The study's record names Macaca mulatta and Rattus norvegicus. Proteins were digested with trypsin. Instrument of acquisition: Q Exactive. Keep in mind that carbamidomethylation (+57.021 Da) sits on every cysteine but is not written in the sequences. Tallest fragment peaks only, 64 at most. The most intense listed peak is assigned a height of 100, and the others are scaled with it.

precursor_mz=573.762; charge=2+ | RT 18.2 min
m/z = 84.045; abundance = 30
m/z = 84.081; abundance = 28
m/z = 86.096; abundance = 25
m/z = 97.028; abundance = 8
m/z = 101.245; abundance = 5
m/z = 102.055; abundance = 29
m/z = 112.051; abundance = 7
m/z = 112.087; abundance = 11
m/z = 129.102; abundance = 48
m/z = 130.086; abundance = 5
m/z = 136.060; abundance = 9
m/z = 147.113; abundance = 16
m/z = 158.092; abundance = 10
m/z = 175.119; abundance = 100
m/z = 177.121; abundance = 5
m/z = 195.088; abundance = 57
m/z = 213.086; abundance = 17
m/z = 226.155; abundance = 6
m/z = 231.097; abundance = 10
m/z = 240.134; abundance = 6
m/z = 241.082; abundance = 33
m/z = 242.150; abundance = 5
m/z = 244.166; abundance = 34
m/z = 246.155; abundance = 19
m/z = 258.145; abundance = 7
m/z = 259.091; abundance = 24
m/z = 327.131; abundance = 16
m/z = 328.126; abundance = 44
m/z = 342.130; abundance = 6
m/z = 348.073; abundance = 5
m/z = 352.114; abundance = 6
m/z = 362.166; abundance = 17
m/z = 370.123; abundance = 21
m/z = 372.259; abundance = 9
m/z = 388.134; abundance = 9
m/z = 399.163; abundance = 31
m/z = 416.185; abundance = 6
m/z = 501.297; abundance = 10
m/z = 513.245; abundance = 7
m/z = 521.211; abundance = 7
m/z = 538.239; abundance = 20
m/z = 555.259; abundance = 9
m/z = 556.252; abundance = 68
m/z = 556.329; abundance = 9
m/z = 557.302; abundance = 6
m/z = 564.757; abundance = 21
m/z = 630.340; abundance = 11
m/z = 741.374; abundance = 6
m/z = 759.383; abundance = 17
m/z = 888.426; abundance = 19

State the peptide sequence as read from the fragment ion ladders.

In neutral form, the 2+ precursor at m/z 573.762 has a mass of 1145.509 Da.

The y series goes from the C-terminus, and its starting value is water plus a proton (19.018):
y1 147.113: +128.095 = K
y2 244.166: +97.053 = P
y3 372.259: +128.093 = K
y4 501.297: +129.038 = E
y5 630.340: +129.043 = E
y6 759.383: +129.043 = E
y7 888.426: +129.043 = E
Last y ion to MH+: 258.09 = a mass that would fit E + E

b-ion ladder, read starting at the N-terminus, from a single proton (1.007):
b2 259.091: +258.084 = a mass that would fit E + E
b3 388.134: +129.043 = E

Reading, N- to C-terminus: [258.084]EEEEKPK (unresolved stretches are given as masses).

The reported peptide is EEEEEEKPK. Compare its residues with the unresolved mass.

The gap of 258.084 is EE, calculated 258.085.
The peptide's calculated mass is 1145.509 Da.

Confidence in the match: 99%
Assignments: 84.045: immonium E-H2O, 84.081: immonium K-NH3, 102.055: a1, 129.102: y1-H2O, 130.086: y1-NH3, 147.113: y1, 226.155: y2-H2O, 231.097: a2, 241.082: b2-H2O, 242.150: y4-H2O 2+, 244.166: y2, 259.091: b2, 370.123: b3-H2O, 372.259: y3, 388.134: b3, 501.297: y4, 564.757: prec-H2O 2+, 630.340: y5, 741.374: y6-H2O, 759.383: y6, 888.426: y7